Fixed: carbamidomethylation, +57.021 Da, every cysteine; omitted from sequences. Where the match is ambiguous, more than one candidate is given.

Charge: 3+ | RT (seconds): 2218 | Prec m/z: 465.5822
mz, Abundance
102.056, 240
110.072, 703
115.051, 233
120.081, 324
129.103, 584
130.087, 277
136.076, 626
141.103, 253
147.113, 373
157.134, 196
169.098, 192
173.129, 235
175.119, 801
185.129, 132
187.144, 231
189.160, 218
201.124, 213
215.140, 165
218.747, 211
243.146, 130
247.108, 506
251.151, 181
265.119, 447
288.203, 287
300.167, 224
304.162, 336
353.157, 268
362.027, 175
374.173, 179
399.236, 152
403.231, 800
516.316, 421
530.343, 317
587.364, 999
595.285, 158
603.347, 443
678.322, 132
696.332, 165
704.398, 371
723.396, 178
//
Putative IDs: {"EYVGK(+114.04)TSLVER": "99%"}
Explained intensity: 37% | Bond coverage: 6 of 10 | Protein match: Ras-related protein Rab-24 (RAB24, Q969Q5) | Protein positions: 16-26 | Species: Homo sapiens | Stretches of unproven order: E1-K5
Ions assigned:
102.056  a1
136.076  imm. Y
175.119  y1
265.119  a2
304.162  y2
374.173  b3-H2O
399.236  int(VGK(+114.04))
403.231  y3
516.316  y4
603.347  y5
704.398  y6

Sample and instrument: Organism: Homo sapiens. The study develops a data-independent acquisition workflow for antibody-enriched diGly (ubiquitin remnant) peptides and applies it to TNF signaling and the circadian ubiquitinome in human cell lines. Recorded for this sample: strain: U2OS; material: cells; treatment: MG132 (proteasome inhibitor); dose: 10 µM; time: 4 h; medium: DMEM with 10% fetal bovine serum; extract: diGly (K-ε-GG) antibody enrichment; fraction: pool P1. Protease: trypsin. Data were collected with HCD fragmentation on Q Exactive.